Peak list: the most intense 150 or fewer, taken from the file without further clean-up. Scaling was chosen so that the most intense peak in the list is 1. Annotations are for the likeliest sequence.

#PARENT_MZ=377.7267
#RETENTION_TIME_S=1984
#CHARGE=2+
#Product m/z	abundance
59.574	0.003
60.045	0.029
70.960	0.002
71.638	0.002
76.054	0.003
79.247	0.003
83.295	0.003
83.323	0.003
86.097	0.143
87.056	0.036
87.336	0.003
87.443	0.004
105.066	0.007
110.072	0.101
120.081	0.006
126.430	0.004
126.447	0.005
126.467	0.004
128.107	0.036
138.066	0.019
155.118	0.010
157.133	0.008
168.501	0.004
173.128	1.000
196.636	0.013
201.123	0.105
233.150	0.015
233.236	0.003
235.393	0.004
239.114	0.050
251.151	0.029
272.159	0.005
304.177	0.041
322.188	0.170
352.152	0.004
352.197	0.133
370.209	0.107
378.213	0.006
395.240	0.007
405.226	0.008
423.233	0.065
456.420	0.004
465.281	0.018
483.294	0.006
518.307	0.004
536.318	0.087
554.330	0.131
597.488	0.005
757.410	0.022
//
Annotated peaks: 233.150 (y2 +TL); 370.209 (y3 +H); 483.294 (y4 +L); 554.330 (y5 +A); 201.123 (b2 +SI); 272.159 (b3 +A); 352.197 (y3-H2O); 465.281 (y4-H2O); 536.318 (y5-H2O); 60.045 (a1); 173.128 (a2); 239.114 (internal-HT); 251.151 (internal-LH); 322.188 (internal-ALH); 423.233 (internal-ALHT); 86.097 (imm L/I); 110.072 (imm H)
ID: SIALHTL
Confidence: 0.85
Calculated mass: 753.4385 Da
Mass error: +0.5 ppm
Cleavages seen: 4 of 6
Protein match: Aminopeptidase (SMACR_00380, A0A8S8ZP02)
Position in protein: 154-160
Precursor neutral mass: 753.439 Da
Order not shown by the fragments: S1-I2, T6-L7

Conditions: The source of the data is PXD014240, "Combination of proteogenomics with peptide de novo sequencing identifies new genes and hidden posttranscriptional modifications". The sample derives from Sordaria macrospora. Sample conditions: strain: R19027 (wild type); genotype: wild type; genome: PRJNA391581; material: mycelium; time: 7 days; medium: BMM liquid medium; method: trypsin digestion, pH 8. Digest: trypsin.